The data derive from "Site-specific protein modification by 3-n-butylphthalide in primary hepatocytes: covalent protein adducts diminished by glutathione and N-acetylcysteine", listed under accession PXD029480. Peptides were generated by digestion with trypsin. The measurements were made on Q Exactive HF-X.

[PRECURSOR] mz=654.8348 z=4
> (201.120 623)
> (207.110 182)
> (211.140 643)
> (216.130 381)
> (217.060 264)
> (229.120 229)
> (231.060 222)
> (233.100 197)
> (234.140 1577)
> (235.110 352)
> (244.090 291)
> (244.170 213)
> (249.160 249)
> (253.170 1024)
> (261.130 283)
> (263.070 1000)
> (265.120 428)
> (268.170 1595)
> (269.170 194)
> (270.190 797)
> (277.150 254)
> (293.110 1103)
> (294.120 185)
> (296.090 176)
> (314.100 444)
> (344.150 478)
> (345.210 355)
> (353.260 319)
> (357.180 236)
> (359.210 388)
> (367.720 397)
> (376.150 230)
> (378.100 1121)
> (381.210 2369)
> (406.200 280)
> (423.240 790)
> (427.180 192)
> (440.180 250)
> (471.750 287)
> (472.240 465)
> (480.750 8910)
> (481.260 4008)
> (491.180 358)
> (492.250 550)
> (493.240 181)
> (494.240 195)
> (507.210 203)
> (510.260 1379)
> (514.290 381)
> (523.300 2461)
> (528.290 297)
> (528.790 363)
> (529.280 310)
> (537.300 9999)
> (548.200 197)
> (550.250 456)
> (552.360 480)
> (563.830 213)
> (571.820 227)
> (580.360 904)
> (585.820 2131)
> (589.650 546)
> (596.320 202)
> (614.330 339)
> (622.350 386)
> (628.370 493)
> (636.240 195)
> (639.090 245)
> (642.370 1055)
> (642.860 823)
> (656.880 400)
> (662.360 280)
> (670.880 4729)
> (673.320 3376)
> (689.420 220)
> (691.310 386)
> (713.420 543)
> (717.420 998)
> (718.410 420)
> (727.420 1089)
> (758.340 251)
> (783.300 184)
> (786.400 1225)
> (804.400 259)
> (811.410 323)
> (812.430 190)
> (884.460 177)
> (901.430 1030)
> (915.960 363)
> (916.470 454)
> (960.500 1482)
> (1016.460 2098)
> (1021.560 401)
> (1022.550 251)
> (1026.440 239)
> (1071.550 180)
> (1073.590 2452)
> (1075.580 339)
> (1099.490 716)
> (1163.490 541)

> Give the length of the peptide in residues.
Residue count: 23.

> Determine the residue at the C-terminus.
Lysine (K).

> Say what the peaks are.
y3 = 381.210, y4 = 510.260, y5 = 673.320, y6 = 786.400, y7 = 901.430, y8 = 1016.460, y9 = 1163.490, b2 = 270.190, b6 = 580.360, b7 = 717.420, b7^2 = 359.210, b8^2 = 423.240, b9 = 960.500, b9^2 = 480.750, b10 = 1073.590, b10^2 = 537.300, b11^2 = 585.820, b12^2 = 642.370, b13^2 = 670.880, b14^2 = 727.420, b17^2 = 915.960, y2-H2O = 216.130, y4-H2O = 492.250, y9-CH4SO = 1099.490, b2-NH3 = 253.170, b9-H2O^2 = 471.750, b9-NH3^2 = 472.240, b10-H2O^2 = 528.290, b10-NH3^2 = 528.790, b13-NH3^2 = 662.360, b14-H2O^2 = 718.410, a6 = 552.360, a7 = 689.420, internal DL = 229.120, internal DD = 231.060, internal FS = 235.110, internal M[+15.9949]D = 263.070, internal IYE = 406.200, internal YEF = 440.180, internal LM[+15.9949]DD = 491.180, internal DDIY = 507.210, b17^2 iso1 = 916.470

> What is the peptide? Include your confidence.
  IRPGGVHQDLPLGLM[+15.9949]DDIYEFSK (secure, 99%)